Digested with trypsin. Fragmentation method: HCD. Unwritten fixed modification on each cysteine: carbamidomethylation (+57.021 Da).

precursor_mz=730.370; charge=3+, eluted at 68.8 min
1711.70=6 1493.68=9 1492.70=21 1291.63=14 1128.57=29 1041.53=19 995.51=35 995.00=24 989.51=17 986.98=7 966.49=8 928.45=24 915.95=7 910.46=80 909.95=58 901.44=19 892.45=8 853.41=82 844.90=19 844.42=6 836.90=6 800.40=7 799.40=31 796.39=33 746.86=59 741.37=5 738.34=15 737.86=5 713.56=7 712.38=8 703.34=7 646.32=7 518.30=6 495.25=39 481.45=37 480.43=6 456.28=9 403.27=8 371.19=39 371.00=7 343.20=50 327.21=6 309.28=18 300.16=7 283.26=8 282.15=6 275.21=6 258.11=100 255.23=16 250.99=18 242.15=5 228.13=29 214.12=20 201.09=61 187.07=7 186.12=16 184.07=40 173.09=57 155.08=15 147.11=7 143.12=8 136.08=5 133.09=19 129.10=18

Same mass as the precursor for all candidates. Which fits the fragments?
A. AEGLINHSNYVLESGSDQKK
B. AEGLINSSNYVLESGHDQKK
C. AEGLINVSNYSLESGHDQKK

C fits best. How many b and y ions match? 12 for A, 16 for B and 22 for C.

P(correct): 99%
Fragment annotation: 129.10 = y1-H2O+; 136.08 = imm(Y); 147.11 = y1+; 173.09 = a2+; 186.12 = internal NV-CO; 187.07 = internal EG; 201.09 = b2+; 214.12 = internal NV; 228.13 = internal IN; 258.11 = b3+; 275.21 = y2+; 282.15 = internal EGL-H2O; 300.16 = internal EGL; 327.21 = internal INV; 343.20 = a4+; 371.19 = b4+; 403.27 = y3+; 518.30 = y4+; 646.32 = y11++; 703.34 = y12++; 712.38 = y6+; 737.86 = y13-H2O++; 738.34 = y13-NH3++; 746.86 = y13++; 796.39 = y14++; 799.40 = y7+; 844.42 = y15-H2O++; 844.90 = y15-NH3++; 853.41 = y15++; 901.44 = y16-NH3++; 909.95 = y16++; 910.46 = y16++ isotope; 928.45 = y8+; 966.49 = y17++; 995.00 = y18++; 995.51 = y18++ isotope; 1041.53 = y9+; 1128.57 = y10+; 1291.63 = y11+; 1492.70 = y13+